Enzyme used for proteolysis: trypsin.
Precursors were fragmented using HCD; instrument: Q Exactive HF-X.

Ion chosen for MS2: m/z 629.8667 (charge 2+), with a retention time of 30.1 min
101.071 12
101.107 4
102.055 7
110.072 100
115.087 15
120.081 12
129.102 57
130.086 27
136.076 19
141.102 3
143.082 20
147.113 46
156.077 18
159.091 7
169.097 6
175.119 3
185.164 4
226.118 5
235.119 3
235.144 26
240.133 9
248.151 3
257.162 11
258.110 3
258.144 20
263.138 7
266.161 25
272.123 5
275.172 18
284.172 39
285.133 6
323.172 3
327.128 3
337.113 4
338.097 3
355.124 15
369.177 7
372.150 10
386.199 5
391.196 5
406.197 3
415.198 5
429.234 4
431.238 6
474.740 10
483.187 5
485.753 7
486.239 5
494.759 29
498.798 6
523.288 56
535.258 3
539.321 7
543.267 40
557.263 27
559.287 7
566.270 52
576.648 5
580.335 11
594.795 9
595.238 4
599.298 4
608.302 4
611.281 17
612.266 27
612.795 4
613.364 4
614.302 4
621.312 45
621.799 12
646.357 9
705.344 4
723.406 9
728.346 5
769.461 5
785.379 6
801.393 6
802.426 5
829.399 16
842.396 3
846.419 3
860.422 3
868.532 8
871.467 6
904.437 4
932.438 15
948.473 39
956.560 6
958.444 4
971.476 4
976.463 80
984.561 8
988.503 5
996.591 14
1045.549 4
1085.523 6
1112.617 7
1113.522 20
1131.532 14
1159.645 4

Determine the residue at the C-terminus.
Lysine, i.e. K.

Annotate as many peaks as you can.
y1 +K (147.113), y2 +Q (275.172), y5 +PQL (613.364), y6 +R (769.461), y7 +V (868.532), y8 +Q (996.591), y8 2+ (498.798), y9 +Y (1159.645), y9 2+ (580.335), b2 +VY (263.138), b3 +Q (391.196), b5 +VR (646.357), b7 +PQ (871.467), b8 +L (984.561), b9 +Q (1112.617), y1-H2O (129.102), y1-NH3 (130.086), y2-H2O (257.162), y2-NH3 (258.144), a2 (235.144), a8 (956.560), imm(Q) (101.071), imm(K) (101.107), imm(Y) (136.076)

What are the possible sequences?
VYQVRPQLQK, probability 99%

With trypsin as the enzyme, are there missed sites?
None present.

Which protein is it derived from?
E3 ubiquitin/ISG15 ligase TRIM25 (Trim25, Q61510), residues 56 to 65.

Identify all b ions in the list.
b2, b3, b5, b7, b8 and b9.

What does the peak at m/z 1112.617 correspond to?
m/z 1112.617 is labelled b9, which refers to the first 9 residues (VYQVRPQLQ), charge 1+.